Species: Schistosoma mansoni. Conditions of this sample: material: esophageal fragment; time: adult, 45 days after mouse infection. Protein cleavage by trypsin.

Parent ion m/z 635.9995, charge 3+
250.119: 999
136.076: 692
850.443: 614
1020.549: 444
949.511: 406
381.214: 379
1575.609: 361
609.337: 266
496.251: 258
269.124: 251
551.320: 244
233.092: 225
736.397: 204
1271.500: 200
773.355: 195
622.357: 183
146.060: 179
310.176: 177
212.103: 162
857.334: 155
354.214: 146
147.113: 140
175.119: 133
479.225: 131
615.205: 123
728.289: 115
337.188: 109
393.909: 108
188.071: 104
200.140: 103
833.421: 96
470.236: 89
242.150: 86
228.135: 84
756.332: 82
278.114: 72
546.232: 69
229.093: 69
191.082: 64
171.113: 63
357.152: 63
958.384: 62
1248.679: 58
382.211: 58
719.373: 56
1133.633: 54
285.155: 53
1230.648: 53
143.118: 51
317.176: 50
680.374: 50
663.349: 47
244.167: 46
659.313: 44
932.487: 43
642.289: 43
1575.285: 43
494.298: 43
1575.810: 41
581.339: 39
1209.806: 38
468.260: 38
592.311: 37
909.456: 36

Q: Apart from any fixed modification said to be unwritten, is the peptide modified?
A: None to report.

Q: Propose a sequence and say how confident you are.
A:
1) NYPNGINIAVNNAGIAYK (high, 99%)

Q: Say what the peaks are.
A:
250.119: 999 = a2
136.076: 692 = immonium Y
850.443: 614 = y8
1020.549: 444 = y10
949.511: 406 = y9
381.214: 379 = y3
1575.609: 361 = ?
609.337: 266 = PNGINI internal
496.251: 258 = PNGIN internal
269.124: 251 = PNG internal
551.320: 244 = y5
233.092: 225 = ?
736.397: 204 = y7
1271.500: 200 = ?
773.355: 195 = b7
622.357: 183 = y6
146.060: 179 = ?
310.176: 177 = y2
212.103: 162 = PN internal
857.334: 155 = ?
354.214: 146 = ?
147.113: 140 = y1
175.119: 133 = ?
479.225: 131 = ?
615.205: 123 = ?
728.289: 115 = ?
337.188: 109 = ?
393.909: 108 = ?
188.071: 104 = ?
200.140: 103 = IN-CO internal
833.421: 96 = y8-NH3
470.236: 89 = ?
242.150: 86 = AGI internal
228.135: 84 = IN internal
756.332: 82 = b7-NH3
278.114: 72 = b2
546.232: 69 = b5
229.093: 69 = NN internal
191.082: 64 = ?
171.113: 63 = GI internal
357.152: 63 = b3-H2O
958.384: 62 = ?
1248.679: 58 = ?
382.211: 58 = PNGI internal
719.373: 56 = y7-NH3
1133.633: 54 = y11
285.155: 53 = NGI internal
1230.648: 53 = y12-NH3
143.118: 51 = GI-CO internal
317.176: 50 = ?
680.374: 50 = ?
663.349: 47 = ?
244.167: 46 = ?
659.313: 44 = b6
932.487: 43 = y9-NH3
642.289: 43 = b6-NH3
1575.285: 43 = ?
494.298: 43 = y4
1575.810: 41 = ?
581.339: 39 = ?
1209.806: 38 = ?
468.260: 38 = ?
592.311: 37 = ?
909.456: 36 = ?

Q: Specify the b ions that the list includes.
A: b2, b5, b6 and b7.

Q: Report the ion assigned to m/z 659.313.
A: m/z: 659.313 | Ion: b6 | Description: the first 6 residues (NYPNGI), charge 1+

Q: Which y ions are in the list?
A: y1, y2, y3, y4, y5, y6, y7, y8, y9, y10 and y11.